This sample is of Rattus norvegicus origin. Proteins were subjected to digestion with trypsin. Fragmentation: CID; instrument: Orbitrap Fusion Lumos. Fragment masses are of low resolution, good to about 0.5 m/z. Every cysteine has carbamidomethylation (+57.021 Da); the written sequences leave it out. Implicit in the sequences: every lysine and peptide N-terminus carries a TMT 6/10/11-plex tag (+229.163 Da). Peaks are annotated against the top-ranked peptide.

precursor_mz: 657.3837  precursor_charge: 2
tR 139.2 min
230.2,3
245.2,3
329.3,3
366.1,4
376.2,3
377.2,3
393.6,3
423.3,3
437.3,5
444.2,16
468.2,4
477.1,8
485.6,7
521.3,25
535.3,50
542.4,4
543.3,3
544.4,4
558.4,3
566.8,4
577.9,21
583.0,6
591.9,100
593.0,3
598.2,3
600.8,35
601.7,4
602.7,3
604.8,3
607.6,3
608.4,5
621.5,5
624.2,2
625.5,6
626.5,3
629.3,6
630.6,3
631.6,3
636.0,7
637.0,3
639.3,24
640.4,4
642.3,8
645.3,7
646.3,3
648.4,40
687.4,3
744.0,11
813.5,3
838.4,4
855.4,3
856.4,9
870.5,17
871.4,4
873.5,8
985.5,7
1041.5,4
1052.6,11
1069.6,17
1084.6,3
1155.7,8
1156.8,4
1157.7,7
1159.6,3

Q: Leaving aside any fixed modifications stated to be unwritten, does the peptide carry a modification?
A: None to report.

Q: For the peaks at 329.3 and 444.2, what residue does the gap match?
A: The distance between the peaks is 114.9, which fits the residue mass of aspartate (D), 115.0.

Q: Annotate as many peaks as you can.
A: y2 (245.2), y8 (870.5), y9 (985.5), b1 (329.3), b2 (444.2), b6 (873.5), b8 (1069.6), b8^2 (535.3), b9^2 (591.9), y4-H2O (423.3), b6-H2O (855.4), b6-NH3 (856.4), b8-NH3 (1052.6), a8 (1041.5), precursor-H2O^2 (648.4), y8 iso1 (871.4)

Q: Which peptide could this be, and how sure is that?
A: VDREGSPVLL
How sure: very strong

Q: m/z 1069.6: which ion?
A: Ion: b8. m/z: 1069.6. Corresponds to the first 8 residues (VDREGSPV), charge 1+.

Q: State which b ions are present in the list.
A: b1, b2, b6, b8 and b9.